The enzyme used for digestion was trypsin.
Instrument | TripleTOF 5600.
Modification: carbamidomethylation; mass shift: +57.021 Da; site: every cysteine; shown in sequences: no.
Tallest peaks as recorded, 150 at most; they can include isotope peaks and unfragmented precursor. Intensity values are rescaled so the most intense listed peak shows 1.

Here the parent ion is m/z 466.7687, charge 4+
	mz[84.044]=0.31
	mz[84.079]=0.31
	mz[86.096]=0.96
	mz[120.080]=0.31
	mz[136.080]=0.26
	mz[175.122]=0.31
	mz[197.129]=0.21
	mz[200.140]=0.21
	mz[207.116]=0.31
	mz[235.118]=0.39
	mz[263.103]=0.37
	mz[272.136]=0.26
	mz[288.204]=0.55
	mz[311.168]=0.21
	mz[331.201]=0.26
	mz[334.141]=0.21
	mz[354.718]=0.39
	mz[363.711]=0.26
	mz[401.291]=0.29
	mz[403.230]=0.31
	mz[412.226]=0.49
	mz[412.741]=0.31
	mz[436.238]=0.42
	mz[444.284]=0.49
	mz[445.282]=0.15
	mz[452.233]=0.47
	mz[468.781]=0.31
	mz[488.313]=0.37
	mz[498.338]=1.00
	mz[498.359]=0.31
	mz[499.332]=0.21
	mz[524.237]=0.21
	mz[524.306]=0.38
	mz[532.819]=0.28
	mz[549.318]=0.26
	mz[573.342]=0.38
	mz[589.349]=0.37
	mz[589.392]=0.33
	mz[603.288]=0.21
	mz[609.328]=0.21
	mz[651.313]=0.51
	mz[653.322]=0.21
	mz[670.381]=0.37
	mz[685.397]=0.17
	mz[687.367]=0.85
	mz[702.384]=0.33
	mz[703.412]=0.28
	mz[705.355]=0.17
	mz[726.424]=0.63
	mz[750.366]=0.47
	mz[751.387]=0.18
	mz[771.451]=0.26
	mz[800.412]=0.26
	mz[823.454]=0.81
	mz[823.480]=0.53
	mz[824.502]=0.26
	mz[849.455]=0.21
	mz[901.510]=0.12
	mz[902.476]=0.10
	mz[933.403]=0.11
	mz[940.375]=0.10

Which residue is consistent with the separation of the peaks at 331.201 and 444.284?
The spacing comes out at 113.083. That corresponds to leucine or isoleucine (L/I), residue mass 113.084.

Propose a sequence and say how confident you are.
1. KTTIENIQLPHTLLSR, probability 99%

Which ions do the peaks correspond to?
84.044 = E-H2O immonium; 86.096 = L/I immonium; 175.122 = y1; 331.201 = b3; 354.718 = y6-H2O++; 363.711 = y6++; 403.230 = y7-H2O++; 444.284 = b4; 468.781 = y8++; 488.313 = y4; 524.306 = y9-NH3++; 532.819 = y9++; 589.349 = y10++; 687.367 = b6; 702.384 = y12-NH3++; 726.424 = y6; 823.480 = y7

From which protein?
DNA replication licensing factor MCM4 (MCM4, P33991), residues 628 to 643.

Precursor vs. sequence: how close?
The calculated m/z comes out at 466.7717, for an error of -6.5 ppm.

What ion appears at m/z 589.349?
It is y10++ at m/z 589.349: the last 10 residues (IQLPHTLLSR), charge 2+.